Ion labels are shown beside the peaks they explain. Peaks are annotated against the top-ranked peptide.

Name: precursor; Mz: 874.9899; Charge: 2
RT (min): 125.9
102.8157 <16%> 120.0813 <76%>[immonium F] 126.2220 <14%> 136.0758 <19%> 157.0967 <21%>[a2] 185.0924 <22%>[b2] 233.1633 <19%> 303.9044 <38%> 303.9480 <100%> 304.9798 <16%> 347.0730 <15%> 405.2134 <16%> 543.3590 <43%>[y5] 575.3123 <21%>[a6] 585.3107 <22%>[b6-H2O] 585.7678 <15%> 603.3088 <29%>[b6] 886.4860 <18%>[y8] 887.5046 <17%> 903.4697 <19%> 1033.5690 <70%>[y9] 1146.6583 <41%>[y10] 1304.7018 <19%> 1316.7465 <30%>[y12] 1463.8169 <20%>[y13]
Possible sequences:
- SPTFGLLFDIDGVLVR [high, 90%]
Theoretical neutral mass: 1747.9509 Da | Mass error: +8.2 ppm | Share of listed intensity explained: 56% | Backbone bonds with an ion: 7 of 15 | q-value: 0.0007 | Source protein: Haloacid dehalogenase-like hydrolase domain-containing 5 (Hdhd5, Q91WM2) | Taxon: Mus musculus | Observed mass: 1747.965 Da | Residues the ladder does not order: S1-P2, G5-L6, D9-D11, G12-R16

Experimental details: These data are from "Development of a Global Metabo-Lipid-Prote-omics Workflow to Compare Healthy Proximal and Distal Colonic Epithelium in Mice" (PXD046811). Organism(s): Mus musculus. Recorded for this sample: genotype: wild type; health: healthy. Proteins were subjected to digestion with trypsin. Fragment spectra were generated by HCD and measured on Q Exactive HF-X.